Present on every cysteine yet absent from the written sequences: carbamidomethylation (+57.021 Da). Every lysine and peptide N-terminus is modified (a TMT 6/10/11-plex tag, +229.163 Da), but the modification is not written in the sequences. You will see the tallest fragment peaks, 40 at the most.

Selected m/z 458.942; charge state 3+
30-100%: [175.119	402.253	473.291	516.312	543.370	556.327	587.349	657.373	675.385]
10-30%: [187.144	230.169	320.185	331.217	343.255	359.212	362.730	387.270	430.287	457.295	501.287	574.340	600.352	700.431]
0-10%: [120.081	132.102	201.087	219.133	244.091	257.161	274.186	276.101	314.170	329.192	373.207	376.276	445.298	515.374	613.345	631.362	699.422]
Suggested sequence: TAATTIAELVR
Probability correct: 0.99
Lower-ranked matches: none found
Modifications: only the fixed ones | Calculated mass: 1373.8081 Da | Explained intensity: 65% | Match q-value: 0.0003 | Order not fixed by the main ion series: none
Identified fragments: 175.119: y1 | 274.186: y2 | 387.270: y3 | 516.312: y4 | 587.349: y5 | 700.431: y6 | 331.217: b1 | 402.253: b2 | 473.291: b3 | 574.340: b4 | 675.385: b5 | 257.161: y2-17 | 556.327: b4-18 | 657.373: b5-18 | 445.298: a3 | 201.087: internal AE | 314.170: internal IAE | 230.169: tag ion

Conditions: The sample originates from Qipengyuania flava. The study asks how the cold-seep bacterium Erythrobacter flavus 21-3, which lacks the Sox complex, oxidises thiosulfate and makes zero-valent sulfur. TMT proteomics compared cells grown in 2216E medium with or without 40 mM thiosulfate, harvested at 18 h and 36 h, in three biological replicates. Candidate genes were then tested with knockout mutants. Recorded for this sample: strain: 21-3; genome: CP032228; material: cells; genotype: wild type; medium: 2216E marine broth in artificial seawater. Cleavage enzyme: trypsin. Recorded with HCD fragmentation (instrument: Q Exactive Plus).